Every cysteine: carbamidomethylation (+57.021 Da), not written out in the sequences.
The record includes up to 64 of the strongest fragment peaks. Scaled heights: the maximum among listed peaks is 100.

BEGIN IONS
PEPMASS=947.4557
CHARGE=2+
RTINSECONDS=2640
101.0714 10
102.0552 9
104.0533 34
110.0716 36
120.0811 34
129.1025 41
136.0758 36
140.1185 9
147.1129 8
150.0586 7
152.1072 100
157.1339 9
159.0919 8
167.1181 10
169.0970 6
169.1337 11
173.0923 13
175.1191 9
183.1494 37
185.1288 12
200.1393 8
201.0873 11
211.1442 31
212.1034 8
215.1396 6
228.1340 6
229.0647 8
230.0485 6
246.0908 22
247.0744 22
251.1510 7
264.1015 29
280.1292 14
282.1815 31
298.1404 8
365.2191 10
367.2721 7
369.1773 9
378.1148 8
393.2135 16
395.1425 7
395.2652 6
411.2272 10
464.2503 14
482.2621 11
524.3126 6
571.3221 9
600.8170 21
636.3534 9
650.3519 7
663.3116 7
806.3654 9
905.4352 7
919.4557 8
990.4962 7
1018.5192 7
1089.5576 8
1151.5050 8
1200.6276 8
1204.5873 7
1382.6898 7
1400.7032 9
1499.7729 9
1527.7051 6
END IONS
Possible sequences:
  EAPLAIELDHDK(+68.03)VMNM: 90%
Mass error: -2.3 ppm
Intensity explained: 39%
Bonds covered: 10 of 15
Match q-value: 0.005
Protein: Large ribosomal subunit protein bL25 (rplY, P68919)
Protein's organism: Escherichia coli
Measured neutral mass: 1892.897 Da
Cleavage: one end was not made by the enzyme
Fragment assignments: 102.0552 -> a(1), 104.0533 -> immonium M, 110.0716 -> immonium H, 150.0586 -> y(1), 173.0923 -> a(2), 201.0873 -> b(2), 246.0908 -> y(2)-H2O, 247.0744 -> y(2)-NH3, 264.1015 -> y(2), 280.1292 -> b(3)-H2O, 282.1815 -> int. APL, 298.1404 -> b(3), 378.1148 -> y(3)-NH3, 393.2135 -> b(4)-H2O, 395.1425 -> y(3), 395.2652 -> int. PLAI, 411.2272 -> b(4), 464.2503 -> b(5)-H2O, 482.2621 -> b(5), 524.3126 -> int. PLAIE, 1089.5576 -> b(10), 1204.5873 -> b(11), 1382.6898 -> b(12)-H2O, 1400.7032 -> b(12), 1499.7729 -> b(13)

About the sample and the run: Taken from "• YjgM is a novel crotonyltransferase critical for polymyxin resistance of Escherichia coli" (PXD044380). The origin of the sample is Escherichia coli. The study asks whether lysine crotonylation occurs in Escherichia coli and how the crotonyltransferase YjgM affects polymyxin resistance through crotonylation of PmrA. Crotonylated peptides were enriched from whole-cell protein digests and analysed by LC-MS/MS. Only one wild-type run is deposited here. Experimental condition: material: whole-cell protein; genotype: wild type; extract: crotonyl-lysine peptide enrichment. Proteins were digested with trypsin. The instrument in this experiment was Q Exactive; ions were fragmented by HCD.